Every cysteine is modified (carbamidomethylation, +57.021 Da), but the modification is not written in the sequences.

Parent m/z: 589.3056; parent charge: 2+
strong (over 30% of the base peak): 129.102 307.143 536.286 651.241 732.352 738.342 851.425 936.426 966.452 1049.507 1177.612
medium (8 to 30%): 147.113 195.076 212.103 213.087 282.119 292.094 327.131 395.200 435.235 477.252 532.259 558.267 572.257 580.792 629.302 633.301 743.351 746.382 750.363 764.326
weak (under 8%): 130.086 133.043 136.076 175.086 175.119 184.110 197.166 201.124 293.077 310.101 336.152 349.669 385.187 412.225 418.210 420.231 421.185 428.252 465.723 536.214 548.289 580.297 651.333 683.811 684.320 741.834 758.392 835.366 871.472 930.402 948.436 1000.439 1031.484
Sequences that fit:
- KLGEW[+15.9949]AGLCK 90%
PTMs: oxidation on W5
Formula: C52H84N14O15S
Calculated mass: 1176.5961 Da
Mass error: +0.4 ppm
Intensity explained: 35%
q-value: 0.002
Order not shown by the fragments: G3-E4
Peak labels:
1177.612: p
936.426: y8
129.102: y1-H2O
1049.507: y9
307.143: y2
580.792: p-NH3(2+)
147.113: y1
750.363: y6
477.252: y4
428.252: b4
133.043: immonium C(cam)
758.392: b7
548.289: y5
871.472: b8
130.086: y1-NH3
420.231: y3
1031.484: b9
580.297: p-H2O(2+)

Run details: The study covers Spodoptera frugiperda and Trichoplusia ni. Sample details: strain: High Five; material: cells; extract: tryptic peptides, high pH reversed-phase prefractionated; method: MaxQuant Andromeda peak list, HCD FTMS. The digesting enzyme was trypsin. Fragment peaks have been charge-reduced to 1+ wherever their charge could be determined.